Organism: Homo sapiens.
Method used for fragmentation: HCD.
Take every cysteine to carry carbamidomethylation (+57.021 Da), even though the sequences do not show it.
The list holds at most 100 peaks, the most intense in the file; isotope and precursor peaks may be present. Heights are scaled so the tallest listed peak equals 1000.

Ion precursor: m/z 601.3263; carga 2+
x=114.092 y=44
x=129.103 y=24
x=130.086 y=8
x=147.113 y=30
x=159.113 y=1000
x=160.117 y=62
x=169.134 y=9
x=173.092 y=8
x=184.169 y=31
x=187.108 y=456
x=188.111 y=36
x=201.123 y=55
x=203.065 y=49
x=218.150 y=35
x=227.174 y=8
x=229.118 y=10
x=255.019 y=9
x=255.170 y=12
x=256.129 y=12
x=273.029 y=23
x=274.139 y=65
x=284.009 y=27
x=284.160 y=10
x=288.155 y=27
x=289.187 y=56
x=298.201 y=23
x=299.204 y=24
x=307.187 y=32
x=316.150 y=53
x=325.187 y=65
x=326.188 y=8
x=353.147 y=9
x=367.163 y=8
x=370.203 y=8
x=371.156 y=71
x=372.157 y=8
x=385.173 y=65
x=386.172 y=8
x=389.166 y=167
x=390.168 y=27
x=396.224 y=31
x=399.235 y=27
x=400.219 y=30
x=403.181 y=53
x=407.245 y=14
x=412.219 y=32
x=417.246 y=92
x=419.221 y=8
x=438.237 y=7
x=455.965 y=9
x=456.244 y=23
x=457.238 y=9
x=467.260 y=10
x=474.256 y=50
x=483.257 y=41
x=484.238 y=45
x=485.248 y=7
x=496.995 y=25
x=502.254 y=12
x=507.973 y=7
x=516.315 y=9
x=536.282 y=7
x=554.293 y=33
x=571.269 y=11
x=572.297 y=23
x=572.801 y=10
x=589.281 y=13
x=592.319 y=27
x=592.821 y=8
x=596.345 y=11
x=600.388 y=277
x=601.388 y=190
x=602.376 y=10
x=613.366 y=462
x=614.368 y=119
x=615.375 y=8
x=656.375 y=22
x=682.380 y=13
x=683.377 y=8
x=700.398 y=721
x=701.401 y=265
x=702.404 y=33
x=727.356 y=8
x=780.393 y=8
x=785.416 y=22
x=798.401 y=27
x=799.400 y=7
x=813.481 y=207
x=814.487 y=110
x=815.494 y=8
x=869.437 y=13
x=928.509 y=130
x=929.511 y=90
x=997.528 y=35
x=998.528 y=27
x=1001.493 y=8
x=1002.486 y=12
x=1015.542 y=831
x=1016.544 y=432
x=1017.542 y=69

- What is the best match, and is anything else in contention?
  1) SVSDISPVQAAK (99%)

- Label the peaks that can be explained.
  y1-H2O (129.103), y1-NH3 (130.086), y1 (147.113), a2 (159.113), a2 13C (160.117), b2 (187.108), b2 13C (188.111), y2-NH3 (201.123), SD internal (203.065), y2 (218.150), DI internal (229.118), b3-H2O (256.129), b3 (274.139), SPV internal (284.160), y3 (289.187), y6^2 (307.187), SDI internal (316.150), PVQ internal (325.187), PVQ internal 13C (326.188), b4-H2O (371.156), b4-H2O 13C (372.157), b4 (389.166), b4 13C (390.168), PVQA internal (396.224), y4-H2O (399.235), y4-NH3 (400.219), SDIS internal (403.181), y8^2 (407.245), SPVQ internal (412.219), y4 (417.246), y9-NH3^2 (456.244), PVQAA internal (467.260), a5 (474.256), b5-H2O (484.238), b5 (502.254), y5 (516.315), b6-H2O (571.269), b6 (589.281), precursor-H2O^2 (592.319), precursor-H2O^2 13C (592.821), y6-NH3 (596.345), y6 (613.366), y6 13C (614.368), y6 13C2 (615.375), y7 (700.398), y7 13C (701.401), y7 13C2 (702.404), y8 (813.481), y8 13C (814.487), y8 13C2 (815.494), y9 (928.509), y9 13C (929.511), y10-H2O (997.528), y10-H2O 13C (998.528), y10 (1015.542), y10 13C (1016.544), y10 13C2 (1017.542)